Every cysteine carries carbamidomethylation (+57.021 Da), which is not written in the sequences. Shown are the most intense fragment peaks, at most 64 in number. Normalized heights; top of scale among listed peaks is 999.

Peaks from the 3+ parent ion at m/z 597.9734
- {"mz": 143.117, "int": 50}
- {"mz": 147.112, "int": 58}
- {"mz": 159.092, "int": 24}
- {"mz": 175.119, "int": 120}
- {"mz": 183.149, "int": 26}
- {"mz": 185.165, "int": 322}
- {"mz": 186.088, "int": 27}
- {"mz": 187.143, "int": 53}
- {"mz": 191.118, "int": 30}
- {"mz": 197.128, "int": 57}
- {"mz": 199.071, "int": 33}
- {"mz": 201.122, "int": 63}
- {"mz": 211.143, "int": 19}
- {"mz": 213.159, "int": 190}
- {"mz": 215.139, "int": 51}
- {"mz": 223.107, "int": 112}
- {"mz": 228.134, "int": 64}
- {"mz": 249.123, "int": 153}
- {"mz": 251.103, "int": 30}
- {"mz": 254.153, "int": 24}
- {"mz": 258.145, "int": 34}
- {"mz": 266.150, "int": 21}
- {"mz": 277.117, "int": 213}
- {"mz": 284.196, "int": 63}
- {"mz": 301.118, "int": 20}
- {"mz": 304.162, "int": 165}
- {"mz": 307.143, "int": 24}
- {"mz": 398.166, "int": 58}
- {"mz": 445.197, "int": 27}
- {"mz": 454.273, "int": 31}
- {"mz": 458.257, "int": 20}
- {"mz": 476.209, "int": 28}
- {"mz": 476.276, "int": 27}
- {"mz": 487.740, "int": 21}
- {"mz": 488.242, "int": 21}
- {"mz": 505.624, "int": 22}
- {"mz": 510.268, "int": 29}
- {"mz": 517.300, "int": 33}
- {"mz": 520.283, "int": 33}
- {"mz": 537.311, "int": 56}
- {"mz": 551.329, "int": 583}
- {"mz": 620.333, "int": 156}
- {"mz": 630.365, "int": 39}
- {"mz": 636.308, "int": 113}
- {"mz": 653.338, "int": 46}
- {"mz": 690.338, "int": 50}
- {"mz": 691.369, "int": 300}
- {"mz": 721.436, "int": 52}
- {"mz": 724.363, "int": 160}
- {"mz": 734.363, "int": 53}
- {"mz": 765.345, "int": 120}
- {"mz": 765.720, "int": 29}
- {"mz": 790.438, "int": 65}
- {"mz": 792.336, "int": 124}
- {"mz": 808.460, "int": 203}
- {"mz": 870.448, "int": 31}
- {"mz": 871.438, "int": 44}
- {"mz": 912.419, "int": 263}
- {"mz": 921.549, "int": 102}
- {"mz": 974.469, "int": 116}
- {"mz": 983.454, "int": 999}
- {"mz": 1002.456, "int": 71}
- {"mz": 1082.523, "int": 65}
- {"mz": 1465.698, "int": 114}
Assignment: GGLVCGPEPLVAGSTLSR, carrying a sodium ion in place of a proton (+21.982 Da) at an undetermined site
Conf.: strong
Taxon: Homo sapiens
Annotation:
- 175.119: y1
- 476.276: y4
- 620.333: y6
- 691.369: y7
- 790.438: y8
- 653.338: y13^2
- 1465.698: y14
- 228.134: b3
- 792.336: b8
- 1002.456: b10
- 974.469: a10

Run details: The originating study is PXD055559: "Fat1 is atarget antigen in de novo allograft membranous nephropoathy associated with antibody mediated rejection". The sample was taken from Homo sapiens. Proteins were digested with trypsin. Measured on Q Exactive.